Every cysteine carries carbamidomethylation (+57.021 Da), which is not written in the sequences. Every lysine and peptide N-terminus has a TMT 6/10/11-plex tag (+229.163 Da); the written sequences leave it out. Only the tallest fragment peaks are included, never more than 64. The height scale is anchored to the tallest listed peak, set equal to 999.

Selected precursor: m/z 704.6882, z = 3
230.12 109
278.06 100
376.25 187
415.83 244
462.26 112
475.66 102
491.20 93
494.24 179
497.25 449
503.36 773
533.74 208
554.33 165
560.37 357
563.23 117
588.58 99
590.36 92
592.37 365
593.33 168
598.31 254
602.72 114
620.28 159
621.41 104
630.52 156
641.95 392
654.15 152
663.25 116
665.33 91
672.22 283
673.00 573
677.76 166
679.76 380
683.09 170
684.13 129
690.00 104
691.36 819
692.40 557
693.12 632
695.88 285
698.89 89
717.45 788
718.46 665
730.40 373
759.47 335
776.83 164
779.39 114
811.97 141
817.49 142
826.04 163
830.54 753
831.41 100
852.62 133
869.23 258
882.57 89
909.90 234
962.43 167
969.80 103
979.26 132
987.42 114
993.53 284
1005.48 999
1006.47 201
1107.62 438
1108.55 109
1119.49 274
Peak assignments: 1005.48 -> y8, 503.36 -> a3 or y8++, 830.54 -> b6, 1107.62 -> b8, 641.95 -> y10++, 560.37 -> y9++, 759.47 -> b5, 993.53 -> b7, 1119.49 -> y9, 1006.47 -> y8 M+1, 554.33 -> b8++, 826.04 -> b13++, 630.52 -> b4, 563.23 -> y4, 779.39 -> y6, 462.26 -> y3, 1108.55 -> b8 M+1, 969.80 -> b15++, 831.41 -> b6 M+1, 698.89 -> p-H2O+++
Best candidate: LSTVEAYNPETDTWTR (secure)
Modifications: only the fixed ones | Chemical formula: C90[13C]4H143N22[15N]O32 | Calculated monoisotopic mass: 2111.0374 Da | Precursor mass error: +2.5 ppm | Explained intensity: 36% | Bond coverage: 9 of 15 | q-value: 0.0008 | Protein match: Kelch-like protein 18 (KLHL18, O94889) | Organism: Homo sapiens | Observed mass: 2111.043 Da

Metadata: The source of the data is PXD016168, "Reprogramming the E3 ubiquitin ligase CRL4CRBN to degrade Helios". The material is from Homo sapiens. Sample details: run type: fraction series; strain: Jurkat; material: cells; health: T-cell acute lymphoblastic leukemia cell line; time: 4 hours; tmt channels: vehicle (DMSO) x3, ALV1 1 µM, ALV2 1 µM; fraction: 9. Digestion protease: trypsin. Instrument: Orbitrap Fusion Lumos (fragmentation by CID). Fragment tolerance: 0.5 m/z.